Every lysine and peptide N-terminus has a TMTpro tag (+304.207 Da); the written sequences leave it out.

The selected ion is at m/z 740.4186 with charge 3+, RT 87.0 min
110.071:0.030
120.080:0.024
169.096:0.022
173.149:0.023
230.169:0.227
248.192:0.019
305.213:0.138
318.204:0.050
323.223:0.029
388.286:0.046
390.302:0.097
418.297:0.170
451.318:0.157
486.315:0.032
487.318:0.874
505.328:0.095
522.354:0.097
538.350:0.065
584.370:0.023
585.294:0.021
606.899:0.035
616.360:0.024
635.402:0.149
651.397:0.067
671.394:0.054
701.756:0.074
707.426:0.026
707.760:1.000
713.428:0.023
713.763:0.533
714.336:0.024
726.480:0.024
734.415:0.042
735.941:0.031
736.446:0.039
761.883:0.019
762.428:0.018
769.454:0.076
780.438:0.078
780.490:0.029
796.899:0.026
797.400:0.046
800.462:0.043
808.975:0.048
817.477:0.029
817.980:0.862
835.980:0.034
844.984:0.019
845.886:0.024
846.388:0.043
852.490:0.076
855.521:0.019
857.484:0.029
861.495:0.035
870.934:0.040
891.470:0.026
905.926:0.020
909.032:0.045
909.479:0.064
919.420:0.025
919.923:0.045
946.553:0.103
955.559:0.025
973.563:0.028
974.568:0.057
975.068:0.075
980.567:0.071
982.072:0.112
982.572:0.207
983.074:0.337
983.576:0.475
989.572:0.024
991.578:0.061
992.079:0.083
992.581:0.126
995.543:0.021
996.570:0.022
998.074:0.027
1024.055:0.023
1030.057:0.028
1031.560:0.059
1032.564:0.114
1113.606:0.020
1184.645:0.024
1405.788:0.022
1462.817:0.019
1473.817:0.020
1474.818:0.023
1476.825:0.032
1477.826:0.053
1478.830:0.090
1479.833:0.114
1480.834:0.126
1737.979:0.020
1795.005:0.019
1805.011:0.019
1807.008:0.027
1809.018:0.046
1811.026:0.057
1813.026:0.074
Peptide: IS[Phospho]PPVKEEEAK - 99%
Modifications: phosphorylation on S2 | Chemical formula: C78[13C]21H167N16[15N]6O31P | Calculated mass: 2218.2432 Da | Share of listed intensity explained: 48% | Precursor neutral mass: 2218.234 Da | Order not shown by the fragments: P4-V5
Fragment assignments:
y1 +K 451.318
y2 +A 522.354
y3 +E 651.397
y4 +E 780.438
y5 +E 909.479
y6^2 +K 671.394
y8^2 +PV 769.454
y9^2 +P 817.980
b1 +I 418.297
b2 +S[Phospho] 585.294
y2-NH3 505.328
y4-H2O 762.428
y5-H2O 891.470
y9-H2O^2 808.975
y10-H3PO4^2 852.490
b2-H3PO4 487.318
b3-H3PO4 584.370
b5-H3PO4 780.490
b6-H3PO4^2 606.899
b8-H3PO4^2 735.941
b9-H3PO4^2 800.462
b10-H3PO4^2 835.980
a1 390.302
precursor-H3PO4^3 707.760
precursor-H2O^3 734.415
internal PPVK 726.480
internal PPVKE 855.521
cleaved tag 305.213
b8-H3PO4^2 iso1 736.446

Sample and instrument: Sample details: fraction: 7. The proteins were cleaved with trypsin. Fragmented using HCD.